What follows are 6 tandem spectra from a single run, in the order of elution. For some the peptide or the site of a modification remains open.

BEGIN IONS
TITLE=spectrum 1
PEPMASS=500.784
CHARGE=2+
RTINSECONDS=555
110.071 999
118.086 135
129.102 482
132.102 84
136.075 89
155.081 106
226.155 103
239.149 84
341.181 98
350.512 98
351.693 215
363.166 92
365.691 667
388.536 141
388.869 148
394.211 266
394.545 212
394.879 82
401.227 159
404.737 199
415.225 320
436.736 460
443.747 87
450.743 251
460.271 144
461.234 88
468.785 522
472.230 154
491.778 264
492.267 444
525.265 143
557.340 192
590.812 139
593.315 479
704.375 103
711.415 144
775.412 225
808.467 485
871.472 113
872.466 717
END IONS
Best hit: unknown

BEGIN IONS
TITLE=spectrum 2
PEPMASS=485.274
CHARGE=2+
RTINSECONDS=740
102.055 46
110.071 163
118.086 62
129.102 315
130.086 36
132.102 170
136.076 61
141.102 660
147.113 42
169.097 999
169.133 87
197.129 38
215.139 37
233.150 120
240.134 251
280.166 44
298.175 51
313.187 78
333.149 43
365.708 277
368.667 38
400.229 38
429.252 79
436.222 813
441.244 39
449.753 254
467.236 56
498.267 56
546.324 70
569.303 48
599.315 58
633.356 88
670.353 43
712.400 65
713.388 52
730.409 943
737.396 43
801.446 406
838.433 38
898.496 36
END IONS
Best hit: APAPSKGQTL
Conf.: near certain
Close rivals: none found
Monoisotopic mass: 968.5291 Da; Bonds covered: 7 of 9; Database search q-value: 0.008; Protein: Uncharacterized protein C15orf39 (C15orf39, Q6ZRI6); Residues whose order the peaks leave open: K6-Q8
Annotation:
ion	m/z
y1	132.102
a2	141.102
b2	169.097
y2-H2O	215.139
y2	233.150
b3	240.134
PSK internal	313.187
y7^2	365.708
y9-NH3^2	441.244
y9^2	449.753
PSKGQ internal	498.267
y5	546.324
PSKGQT internal	599.315
y6	633.356
y7-H2O	712.400
y7-NH3	713.388
y7	730.409
b8	737.396
y8	801.446
b9	838.433
y9	898.496

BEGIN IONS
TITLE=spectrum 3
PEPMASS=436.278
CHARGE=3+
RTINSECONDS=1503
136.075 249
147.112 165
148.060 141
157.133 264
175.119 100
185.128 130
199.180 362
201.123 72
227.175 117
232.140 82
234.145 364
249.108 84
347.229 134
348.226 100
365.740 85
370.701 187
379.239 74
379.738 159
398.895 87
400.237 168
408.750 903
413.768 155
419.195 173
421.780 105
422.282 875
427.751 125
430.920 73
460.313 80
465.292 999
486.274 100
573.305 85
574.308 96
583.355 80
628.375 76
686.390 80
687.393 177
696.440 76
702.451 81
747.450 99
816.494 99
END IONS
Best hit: no confident match

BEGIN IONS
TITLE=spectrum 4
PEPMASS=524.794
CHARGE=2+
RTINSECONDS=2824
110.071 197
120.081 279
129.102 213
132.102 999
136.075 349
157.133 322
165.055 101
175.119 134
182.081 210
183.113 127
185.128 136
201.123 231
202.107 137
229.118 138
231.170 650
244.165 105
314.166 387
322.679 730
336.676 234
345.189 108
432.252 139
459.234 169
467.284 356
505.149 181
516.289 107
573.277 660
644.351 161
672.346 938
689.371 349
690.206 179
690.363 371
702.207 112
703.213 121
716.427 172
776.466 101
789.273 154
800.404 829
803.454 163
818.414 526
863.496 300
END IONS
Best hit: EPLHNVQVL
Conf.: very likely
Close rivals: none found
Monoisotopic mass: 1047.5713 Da; Bonds covered: 3 of 8; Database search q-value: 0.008; Protein: Mitotic checkpoint serine/threonine-protein kinase BUB1 (BUB1, O43683); Residues whose order the peaks leave open: E1-V6
Annotation:
ion	m/z
imm. H	110.071
y1	132.102
y2	231.170
b6-H2O^2	336.676
b4-H2O	459.234
parent-NH3^2	516.289
b5-H2O	573.277
b6-H2O	672.346
PLHNVQ internal	689.371
b6	690.363
b7-H2O	800.404
b7	818.414

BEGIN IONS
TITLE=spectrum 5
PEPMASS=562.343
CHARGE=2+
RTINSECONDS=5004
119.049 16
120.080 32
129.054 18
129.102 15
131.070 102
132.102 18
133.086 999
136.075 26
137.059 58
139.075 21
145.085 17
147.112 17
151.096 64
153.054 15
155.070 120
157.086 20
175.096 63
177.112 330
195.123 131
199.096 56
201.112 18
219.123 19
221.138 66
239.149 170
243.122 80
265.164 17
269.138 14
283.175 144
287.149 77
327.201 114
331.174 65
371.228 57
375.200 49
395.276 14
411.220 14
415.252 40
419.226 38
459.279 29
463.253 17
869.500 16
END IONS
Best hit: unknown

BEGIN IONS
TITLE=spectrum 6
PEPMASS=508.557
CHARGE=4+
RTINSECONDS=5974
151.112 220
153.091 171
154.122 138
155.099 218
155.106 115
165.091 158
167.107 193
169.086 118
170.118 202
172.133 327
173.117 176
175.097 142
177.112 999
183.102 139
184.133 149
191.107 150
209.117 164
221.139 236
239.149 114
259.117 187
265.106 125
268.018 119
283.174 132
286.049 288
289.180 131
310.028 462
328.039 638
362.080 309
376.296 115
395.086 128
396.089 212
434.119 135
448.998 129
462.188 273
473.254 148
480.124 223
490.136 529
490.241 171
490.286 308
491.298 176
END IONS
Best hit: unidentified

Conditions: organism=Homo sapiens. The study tests how the acetonitrile concentration used to elute MHC class I ligands from C18 cartridges changes which ligands are recovered, including modified peptides and allele-specific ligands. Immunoprecipitated MHC eluates from one cell line lysate were split and eluted with 5%, 20%, 35%, 50% acetonitrile or a sequential mix. The data also support a new MHC class I ligand prediction algorithm. Recorded for this sample: strain: LP-1; material: cell line MHC class I immunopeptides; extract: 20% acetonitrile C18 elution. Protease: none. Fragmentation was carried out by HCD, with Q Exactive as the instrument.